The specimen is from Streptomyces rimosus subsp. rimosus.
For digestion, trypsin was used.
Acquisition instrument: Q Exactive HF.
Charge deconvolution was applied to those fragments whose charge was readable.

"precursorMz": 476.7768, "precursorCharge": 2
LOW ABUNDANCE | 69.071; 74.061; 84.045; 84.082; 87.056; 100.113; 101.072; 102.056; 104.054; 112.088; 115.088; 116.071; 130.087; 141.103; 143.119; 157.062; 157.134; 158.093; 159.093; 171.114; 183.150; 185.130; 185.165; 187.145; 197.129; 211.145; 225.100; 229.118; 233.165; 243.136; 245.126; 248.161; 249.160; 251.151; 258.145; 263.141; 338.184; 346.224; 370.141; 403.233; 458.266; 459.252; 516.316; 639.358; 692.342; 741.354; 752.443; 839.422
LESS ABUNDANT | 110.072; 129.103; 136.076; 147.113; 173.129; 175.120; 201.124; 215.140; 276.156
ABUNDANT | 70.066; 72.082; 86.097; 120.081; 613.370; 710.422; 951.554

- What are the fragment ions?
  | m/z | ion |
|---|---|
| 175.120 | y1 |
| 403.233 | y3 |
| 516.316 | y4 |
| 613.370 | y5 |
| 710.422 | y6 |
| 243.136 | b2 |
| 158.093 | y1-NH3 |
| 102.056 | a1 |
| 215.140 | a2 |
| 183.150 | int(LP-CO) |
| 201.124 | int(LD-CO) |
| 211.145 | int(LP) |
| 229.118 | int(LD) |
| 70.066 | imm(P) |
| 84.045 | imm(E-H2O) |
| 86.097 | imm(L/I) |
| 112.088 | imm(R-NH3) |

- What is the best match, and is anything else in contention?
  ELPPLLDR
How sure: 95%

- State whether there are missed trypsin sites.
  None were missed.

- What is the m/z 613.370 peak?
  At m/z 613.370 the ion is y5, which denotes the last 5 residues (PLLDR), charge 1+.

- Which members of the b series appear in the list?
  b2.

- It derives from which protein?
  2,3-dehydroadipyl-CoA hydratase (paaF2, A0ABY3YV49), residues 68 to 75.